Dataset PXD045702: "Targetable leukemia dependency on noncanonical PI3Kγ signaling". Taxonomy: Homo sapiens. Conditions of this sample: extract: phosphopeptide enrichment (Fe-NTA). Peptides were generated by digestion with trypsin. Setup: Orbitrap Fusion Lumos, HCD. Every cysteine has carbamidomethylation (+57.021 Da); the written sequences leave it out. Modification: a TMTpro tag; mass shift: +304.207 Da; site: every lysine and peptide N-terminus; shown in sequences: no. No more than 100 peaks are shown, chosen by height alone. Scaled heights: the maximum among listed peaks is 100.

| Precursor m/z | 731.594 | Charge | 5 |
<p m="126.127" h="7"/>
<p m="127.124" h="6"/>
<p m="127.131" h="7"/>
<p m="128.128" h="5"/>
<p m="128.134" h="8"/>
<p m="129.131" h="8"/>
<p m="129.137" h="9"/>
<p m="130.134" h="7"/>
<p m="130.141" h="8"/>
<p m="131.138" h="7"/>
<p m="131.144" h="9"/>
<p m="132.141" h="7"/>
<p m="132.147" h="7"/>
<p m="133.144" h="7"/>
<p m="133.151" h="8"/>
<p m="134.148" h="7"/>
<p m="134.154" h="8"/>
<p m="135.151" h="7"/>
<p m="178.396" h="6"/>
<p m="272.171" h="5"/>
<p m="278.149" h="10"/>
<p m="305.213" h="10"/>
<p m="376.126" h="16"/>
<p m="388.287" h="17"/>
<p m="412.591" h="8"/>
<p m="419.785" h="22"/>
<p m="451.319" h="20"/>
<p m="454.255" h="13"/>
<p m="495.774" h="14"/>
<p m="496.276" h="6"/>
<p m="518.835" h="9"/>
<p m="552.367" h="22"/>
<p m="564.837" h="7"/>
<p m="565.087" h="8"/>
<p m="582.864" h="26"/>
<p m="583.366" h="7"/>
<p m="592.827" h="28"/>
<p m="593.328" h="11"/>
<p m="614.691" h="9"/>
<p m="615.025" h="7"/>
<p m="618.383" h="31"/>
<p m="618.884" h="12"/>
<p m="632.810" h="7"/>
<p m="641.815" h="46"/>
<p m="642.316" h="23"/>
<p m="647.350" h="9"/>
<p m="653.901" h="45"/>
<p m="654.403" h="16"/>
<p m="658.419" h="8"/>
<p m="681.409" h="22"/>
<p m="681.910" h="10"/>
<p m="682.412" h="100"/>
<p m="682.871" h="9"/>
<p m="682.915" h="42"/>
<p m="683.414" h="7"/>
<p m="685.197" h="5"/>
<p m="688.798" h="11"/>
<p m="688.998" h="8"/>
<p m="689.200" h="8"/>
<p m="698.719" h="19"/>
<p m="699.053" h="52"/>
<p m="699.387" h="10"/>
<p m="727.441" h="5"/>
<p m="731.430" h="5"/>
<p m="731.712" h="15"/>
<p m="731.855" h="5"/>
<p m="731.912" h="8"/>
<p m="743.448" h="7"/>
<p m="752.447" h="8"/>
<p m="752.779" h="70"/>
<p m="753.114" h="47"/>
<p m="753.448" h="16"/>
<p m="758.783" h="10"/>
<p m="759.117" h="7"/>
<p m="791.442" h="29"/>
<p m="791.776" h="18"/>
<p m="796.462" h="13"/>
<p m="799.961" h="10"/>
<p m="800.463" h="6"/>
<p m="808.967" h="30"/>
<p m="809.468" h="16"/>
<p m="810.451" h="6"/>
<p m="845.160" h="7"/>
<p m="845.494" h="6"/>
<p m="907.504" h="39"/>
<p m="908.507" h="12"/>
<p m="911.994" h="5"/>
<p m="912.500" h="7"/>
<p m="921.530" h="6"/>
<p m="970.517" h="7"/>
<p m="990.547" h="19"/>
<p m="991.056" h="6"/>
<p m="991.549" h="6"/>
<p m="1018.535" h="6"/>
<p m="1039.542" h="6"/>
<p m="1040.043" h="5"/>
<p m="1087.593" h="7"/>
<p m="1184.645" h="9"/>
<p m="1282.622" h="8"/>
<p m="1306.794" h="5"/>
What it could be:
1. TKPTQAAGPSS(+79.97)PQKPPT(+79.97)PEETK (95%)
Modified residues: phosphorylation on S11 and phosphorylation on T17
Elemental formula: C130[13C]28H263N31[15N]8O53P2
Calculated monoisotopic mass: 3652.9261 Da
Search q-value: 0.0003
Protein: DNA repair protein XRCC1 (XRCC1, P18887)
Protein positions: 437-458
Taxon: Homo sapiens
Neutral mass: 3652.934 Da
Order not fixed by the main ion series: T1-K2, P3-T4, P9-S11, P12-Q13, P15-T17
Identified fragments: 126.127 -> tag reporter, 127.124 -> tag reporter, 127.131 -> tag reporter, 128.128 -> tag reporter, 128.134 -> tag reporter, 129.131 -> tag reporter, 129.137 -> tag reporter, 130.134 -> tag reporter, 130.141 -> tag reporter, 131.138 -> tag reporter, 131.144 -> tag reporter, 132.141 -> tag reporter, 132.147 -> tag reporter, 133.144 -> tag reporter, 133.151 -> tag reporter, 134.148 -> tag reporter, 134.154 -> tag reporter, 135.151 -> tag reporter, 305.213 -> intact tag, 376.126 -> int. PPT(+79.97), 419.785 -> b_2++, 451.319 -> y_1, 454.255 -> y_5++, 495.774 -> y_6-H3PO4++, 496.276 -> y_6-H3PO4++ M+1, 518.835 -> b_4++, 552.367 -> y_2, 582.864 -> b_5++, 583.366 -> b_5++ M+1, 592.827 -> y_8-H3PO4++, 593.328 -> y_8-H3PO4++ M+1, 618.383 -> b_6++, 618.884 -> b_6++ M+1, 632.810 -> y_8-H2O++, 641.815 -> y_8++, 642.316 -> y_8++ M+1, 647.350 -> y_11+++, 653.901 -> b_7++, 654.403 -> b_7++ M+1, 658.419 -> int. PQK, 681.409 -> y_3, 682.412 -> b_8++, 682.915 -> b_8++ M+1, 683.414 -> b_8++ M+2, 791.442 -> b_14+++, 791.776 -> b_14+++ M+1, 808.967 -> b_11-H3PO4++, 809.468 -> b_11-H3PO4++ M+1, 810.451 -> y_4, 907.504 -> y_5, 908.507 -> y_5 M+1, 970.517 -> b_13++, 990.547 -> y_6-H3PO4, 991.549 -> y_6-H3PO4 M+1, 1087.593 -> y_7-H3PO4, 1184.645 -> y_8-H3PO4, 1282.622 -> y_8, 1306.794 -> b_7